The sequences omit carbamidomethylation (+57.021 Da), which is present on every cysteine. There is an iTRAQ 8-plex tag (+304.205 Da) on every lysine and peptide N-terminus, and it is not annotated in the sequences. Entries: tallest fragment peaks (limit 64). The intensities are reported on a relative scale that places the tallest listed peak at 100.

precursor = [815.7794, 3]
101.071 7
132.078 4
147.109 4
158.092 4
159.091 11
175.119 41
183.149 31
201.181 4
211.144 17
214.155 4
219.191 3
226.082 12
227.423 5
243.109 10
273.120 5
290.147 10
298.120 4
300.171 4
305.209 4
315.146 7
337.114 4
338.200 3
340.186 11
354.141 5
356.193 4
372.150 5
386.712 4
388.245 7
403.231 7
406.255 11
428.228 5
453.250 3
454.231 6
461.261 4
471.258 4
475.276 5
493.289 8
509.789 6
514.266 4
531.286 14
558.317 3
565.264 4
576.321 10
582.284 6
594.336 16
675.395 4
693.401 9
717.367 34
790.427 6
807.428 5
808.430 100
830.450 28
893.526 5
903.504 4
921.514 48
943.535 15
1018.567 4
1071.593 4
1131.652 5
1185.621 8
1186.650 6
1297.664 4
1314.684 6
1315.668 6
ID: TSTVDLPIENQLLWQIDR (confidence 99%)
Modifications: only the fixed ones
Molecular formula: C102[13C]7H177N28[15N]O34
Calculated monoisotopic mass: 2444.3218 Da
Precursor mass error: -2.2 ppm
Intensity explained: 85%
Cleavages seen: 17 of 17
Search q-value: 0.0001
Precursor neutral mass: 2444.316 Da
Residues whose order the peaks leave open: none
Ions assigned: 101.07 (imm. Q); 158.09 (y1-17); 159.09 (imm. W); 175.12 (y1); 183.15 (int(LP-28)); 211.14 (int(LP)); 243.11 (int(NQ)); 273.12 (y2-17); 290.15 (y2); 300.17 (int(LW)); 305.21 (whole tag); 315.15 (int(WQ)); 340.19 (int(PIE)); 354.14 (int(ENQ-18)); 356.19 (int(NQL)); 372.15 (int(ENQ)); 403.23 (y3); 406.26 (b1); 428.23 (int(LWQ)); 454.23 (int(PIEN)); 475.28 (b2-18); 493.29 (b2); 514.27 (y4-17); 531.29 (y4); 576.32 (b3-18); 582.28 (int(PIENQ)); 594.34 (b3); 675.40 (b4-18); 693.40 (b4); 717.37 (y5); 790.43 (b5-18); 808.43 (b5); 830.45 (y6); 893.53 (a6); 903.50 (b6-18); 921.51 (b6); 943.54 (y7); 1018.57 (b7); 1071.59 (y8); 1131.65 (b8); 1185.62 (y9); 1297.66 (y10-17); 1314.68 (y10)

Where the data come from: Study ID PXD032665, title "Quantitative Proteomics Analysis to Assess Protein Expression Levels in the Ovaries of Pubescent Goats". Origin (species): Capra hircus. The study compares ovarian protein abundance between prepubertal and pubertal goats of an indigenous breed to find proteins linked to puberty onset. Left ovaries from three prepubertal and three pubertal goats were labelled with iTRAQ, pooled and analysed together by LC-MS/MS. Cleaved with trypsin. Instrument for these spectra: Q Exactive HF.